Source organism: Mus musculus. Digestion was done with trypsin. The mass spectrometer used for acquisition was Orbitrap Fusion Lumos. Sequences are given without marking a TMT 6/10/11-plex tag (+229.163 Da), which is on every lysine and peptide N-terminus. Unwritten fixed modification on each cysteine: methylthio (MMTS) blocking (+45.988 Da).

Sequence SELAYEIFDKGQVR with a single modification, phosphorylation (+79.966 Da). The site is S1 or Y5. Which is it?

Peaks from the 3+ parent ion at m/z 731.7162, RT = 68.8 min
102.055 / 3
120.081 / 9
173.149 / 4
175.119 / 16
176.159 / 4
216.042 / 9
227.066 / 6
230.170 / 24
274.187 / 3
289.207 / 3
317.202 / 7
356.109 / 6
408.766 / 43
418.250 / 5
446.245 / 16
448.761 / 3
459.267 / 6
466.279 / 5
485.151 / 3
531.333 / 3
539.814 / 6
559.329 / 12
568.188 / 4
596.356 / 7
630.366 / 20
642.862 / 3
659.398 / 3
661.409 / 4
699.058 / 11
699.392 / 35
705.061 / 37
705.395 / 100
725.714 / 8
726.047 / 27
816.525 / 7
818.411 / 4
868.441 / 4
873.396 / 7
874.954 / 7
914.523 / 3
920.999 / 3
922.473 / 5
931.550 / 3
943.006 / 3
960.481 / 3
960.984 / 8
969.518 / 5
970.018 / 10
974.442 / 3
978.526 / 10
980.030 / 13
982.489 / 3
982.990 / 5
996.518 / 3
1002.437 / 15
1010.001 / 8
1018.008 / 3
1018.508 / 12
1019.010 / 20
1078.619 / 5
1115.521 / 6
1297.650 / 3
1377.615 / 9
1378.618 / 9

b2+ at 446.245, b3+ at 559.329 and b4+ at 630.366: consistent with Y5, not with S1. Modification site Y5, peptide SELAY(ph)EIFDKGQVR.

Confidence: 99%
Ion assignments: 102.055 (imm(E)) | 120.081 (imm(F)) | 175.119 (y1+) | 216.042 (imm(Y(ph))) | 230.170 (intact tag) | 274.187 (y2+) | 289.207 (a1+) | 317.202 (b1+) | 408.766 (y5++) | 418.250 (a2+) | 446.245 (b2+) | 459.267 (y4+) | 466.279 (y6++) | 531.333 (a3+) | 539.814 (y7++) | 559.329 (b3+) | 596.356 (y8++) | 630.366 (b4+) | 699.058 (precursor-H3PO4+++) | 725.714 (precursor-H2O+++) | 726.047 (precursor-NH3+++) | 816.525 (y5+) | 873.396 (b5+) | 914.523 (y6-NH3+) | 931.550 (y6+) | 960.481 (b12++) | 974.442 (a6+) | 1002.437 (b6+) | 1078.619 (y7+) | 1115.521 (b7+) | 1377.615 (b9+) | 1378.618 (b9+ isotope)